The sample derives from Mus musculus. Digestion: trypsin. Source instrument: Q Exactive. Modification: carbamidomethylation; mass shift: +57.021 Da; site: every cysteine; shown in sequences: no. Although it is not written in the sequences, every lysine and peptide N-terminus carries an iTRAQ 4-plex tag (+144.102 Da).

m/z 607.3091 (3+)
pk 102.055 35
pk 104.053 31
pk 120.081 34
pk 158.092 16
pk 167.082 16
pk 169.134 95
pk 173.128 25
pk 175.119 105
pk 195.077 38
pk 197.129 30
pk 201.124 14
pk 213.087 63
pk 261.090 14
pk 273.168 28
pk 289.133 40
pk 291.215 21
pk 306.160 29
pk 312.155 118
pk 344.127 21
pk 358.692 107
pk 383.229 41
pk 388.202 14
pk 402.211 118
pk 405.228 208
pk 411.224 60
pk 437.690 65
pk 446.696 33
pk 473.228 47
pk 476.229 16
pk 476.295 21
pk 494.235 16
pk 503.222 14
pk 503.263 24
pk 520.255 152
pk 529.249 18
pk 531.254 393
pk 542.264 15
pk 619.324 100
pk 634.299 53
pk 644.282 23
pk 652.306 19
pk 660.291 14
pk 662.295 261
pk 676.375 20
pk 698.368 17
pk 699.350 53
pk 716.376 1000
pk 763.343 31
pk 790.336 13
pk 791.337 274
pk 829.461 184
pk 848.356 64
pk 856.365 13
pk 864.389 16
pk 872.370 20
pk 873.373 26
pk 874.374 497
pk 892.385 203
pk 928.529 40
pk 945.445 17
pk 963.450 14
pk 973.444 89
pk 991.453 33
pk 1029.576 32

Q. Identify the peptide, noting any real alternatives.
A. GAEEMETVIPVDVMR
Match confidence: confident

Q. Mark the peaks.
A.
102.055,E immonium
104.053,M immonium
158.092,y1-17
169.134,int PV-28
173.128,int TV-28
175.119,y1
197.129,int PV
201.124,int TV
261.090,int EM
273.168,b2
289.133,y2-17
306.160,y2
312.155,int PVD
358.692,y6^2
388.202,y3-17
402.211,b3
405.228,y3
411.224,int PVDV
520.255,y4
531.254,b4
542.264,int PVDVM
619.324,y5
634.299,a5
644.282,b5-18
662.295,b5
698.368,y6-18
699.350,y6-17
716.376,y6
763.343,a6
791.337,b6
829.461,y7
864.389,a7
874.374,b7-18
892.385,b7
928.529,y8
973.444,b8-18
991.453,b8
1029.576,y9

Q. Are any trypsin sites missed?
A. None present.